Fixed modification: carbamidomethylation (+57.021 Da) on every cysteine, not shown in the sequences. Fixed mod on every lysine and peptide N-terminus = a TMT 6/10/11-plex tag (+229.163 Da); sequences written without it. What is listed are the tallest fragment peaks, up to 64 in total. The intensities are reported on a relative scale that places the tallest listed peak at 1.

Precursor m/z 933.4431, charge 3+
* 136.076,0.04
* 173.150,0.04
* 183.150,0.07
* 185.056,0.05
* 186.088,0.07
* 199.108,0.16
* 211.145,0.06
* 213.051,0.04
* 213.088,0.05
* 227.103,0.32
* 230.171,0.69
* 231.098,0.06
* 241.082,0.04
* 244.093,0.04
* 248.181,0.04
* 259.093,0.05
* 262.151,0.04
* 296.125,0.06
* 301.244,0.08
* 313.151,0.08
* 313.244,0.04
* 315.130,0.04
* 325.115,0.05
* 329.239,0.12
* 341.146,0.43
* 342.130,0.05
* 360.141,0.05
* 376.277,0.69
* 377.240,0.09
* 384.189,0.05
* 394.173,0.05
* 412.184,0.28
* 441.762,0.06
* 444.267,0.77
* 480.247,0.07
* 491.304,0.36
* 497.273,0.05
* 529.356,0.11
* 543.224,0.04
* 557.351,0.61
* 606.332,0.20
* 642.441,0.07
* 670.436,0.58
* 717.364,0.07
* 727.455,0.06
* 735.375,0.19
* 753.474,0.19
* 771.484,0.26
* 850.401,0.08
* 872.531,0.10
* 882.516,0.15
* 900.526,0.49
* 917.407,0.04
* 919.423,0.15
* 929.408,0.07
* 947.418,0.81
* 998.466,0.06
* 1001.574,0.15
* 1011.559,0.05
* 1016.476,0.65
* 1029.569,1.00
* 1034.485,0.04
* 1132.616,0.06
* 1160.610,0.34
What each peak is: y1 +K = 376.277; y2 +D = 491.304; y3 +D = 606.332; y4 +E = 735.375; y5 +D = 850.401; b1 +V = 329.239; b2 +D = 444.267; b3 +I = 557.351; b4 +I = 670.436; b5 +T = 771.484; b6 +E = 900.526; b7 +E = 1029.569; b8 +M = 1160.610; y4-H2O = 717.364; y6-H3PO4 = 919.423; y7-H3PO4 = 1016.476; b5-H2O = 753.474; b6-H2O = 882.516; b7-H2O = 1011.559; a1 = 301.244; a3 = 529.356; a4 = 642.441; a6 = 872.531; a7 = 1001.574; a8 = 1132.616; internal-LP-CO = 183.150; internal-NA = 186.088; internal-PE-CO = 199.108; internal-LP = 211.145; internal-TE-H2O = 213.088; internal-PE = 227.103; internal-TE = 231.098; internal-EE-H2O = 241.082; internal-EN = 244.093; internal-EE = 259.093; internal-ENA = 315.130; internal-PEN = 341.146; internal-TEE-H2O = 342.130; internal-TEE = 360.141; internal-PENA = 412.184; intact tag = 230.171
Peptide call: VDIITEEMPENALPS[Phospho]DEDDK (very strong, 99%)
Modifications: phosphorylation on S15
Theoretical neutral mass: 2797.3022 Da
Share of listed intensity explained: 83%
Protein match: AP-3 complex subunit delta-1 (Ap3d1, O54774)
Residues: 770-789
Taxon: Mus musculus

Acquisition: Sampled organism(s): Mus musculus. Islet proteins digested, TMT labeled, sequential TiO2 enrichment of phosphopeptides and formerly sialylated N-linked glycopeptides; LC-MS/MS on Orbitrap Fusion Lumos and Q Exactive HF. Recorded for this sample: strain: C57BL/6J; material: pancreatic islets.